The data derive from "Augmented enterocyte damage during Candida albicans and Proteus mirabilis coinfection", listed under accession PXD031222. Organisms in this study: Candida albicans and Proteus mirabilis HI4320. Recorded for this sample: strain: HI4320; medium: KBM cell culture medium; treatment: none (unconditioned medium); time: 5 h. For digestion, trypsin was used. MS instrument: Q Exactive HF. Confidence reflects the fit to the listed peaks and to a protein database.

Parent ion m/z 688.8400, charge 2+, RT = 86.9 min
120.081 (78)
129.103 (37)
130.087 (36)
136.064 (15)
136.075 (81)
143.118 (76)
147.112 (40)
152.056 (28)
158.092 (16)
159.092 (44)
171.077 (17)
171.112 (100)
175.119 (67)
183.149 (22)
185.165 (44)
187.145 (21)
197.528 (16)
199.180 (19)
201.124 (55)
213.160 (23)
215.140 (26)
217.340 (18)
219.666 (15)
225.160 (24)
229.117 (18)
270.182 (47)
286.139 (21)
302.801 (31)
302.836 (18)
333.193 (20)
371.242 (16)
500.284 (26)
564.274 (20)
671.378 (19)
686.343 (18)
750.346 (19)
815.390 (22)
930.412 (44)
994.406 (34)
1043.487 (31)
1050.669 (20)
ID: GLVLDEADEM[+15.9949]LR
Probability correct: 99%
Modified residues: oxidation on M10; Theoretical neutral mass: 1375.6653 Da; Intensity explained: 38%; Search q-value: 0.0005; Measured neutral mass: 1375.665 Da; Residues whose order the peaks leave open: G1-L2, D5-E6, A7-D8, E9-L11
Labelled peaks: y(1) at 175.119, y(4) at 564.274, y(6) at 750.346, y(8) at 994.406, b(2) at 171.112, b(3) at 270.182, y(1)-NH3 at 158.092, y(3)-CH4SO at 371.242, y(4)-CH4SO at 500.284, y(6)-CH4SO at 686.343, y(7)-CH4SO at 815.390, y(8)-CH4SO at 930.412, a(2) at 143.118